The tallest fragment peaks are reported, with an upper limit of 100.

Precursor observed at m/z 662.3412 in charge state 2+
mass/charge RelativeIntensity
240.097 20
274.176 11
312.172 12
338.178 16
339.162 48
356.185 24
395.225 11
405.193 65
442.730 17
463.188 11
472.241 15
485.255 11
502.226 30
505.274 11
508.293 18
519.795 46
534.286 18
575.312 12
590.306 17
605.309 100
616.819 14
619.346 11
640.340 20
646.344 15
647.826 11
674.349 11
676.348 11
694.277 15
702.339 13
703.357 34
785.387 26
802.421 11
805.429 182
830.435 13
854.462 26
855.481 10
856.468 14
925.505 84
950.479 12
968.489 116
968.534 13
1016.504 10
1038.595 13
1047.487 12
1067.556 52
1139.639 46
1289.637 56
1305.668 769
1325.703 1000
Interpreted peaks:
240.097: b2-NH3+
338.178: b3-H2O+
339.162: b3-NH3+
356.185: b3+
405.193: y3+
502.226: b4-NH3+
534.286: y8++
605.309: y5+
702.339: b5-NH3+
802.421: b6-H2O+
805.429: y6+
950.479: y7-H2O+
968.489: y7+
1067.556: y8+
Peptide: QQVYK[+72.0211]TVEEK [0.90]
Precursor error: -3.0 ppm
Intensity explained: 23%
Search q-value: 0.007
Species: Mus musculus
Observed mass: 1322.668 Da

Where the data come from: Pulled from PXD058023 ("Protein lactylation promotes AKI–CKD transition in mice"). Organism of origin: Mus musculus. The enzyme used for digestion was trypsin. Source instrument: timsTOF Pro. Where isotope peaks gave a fragment's charge, it was converted to its singly charged m/z.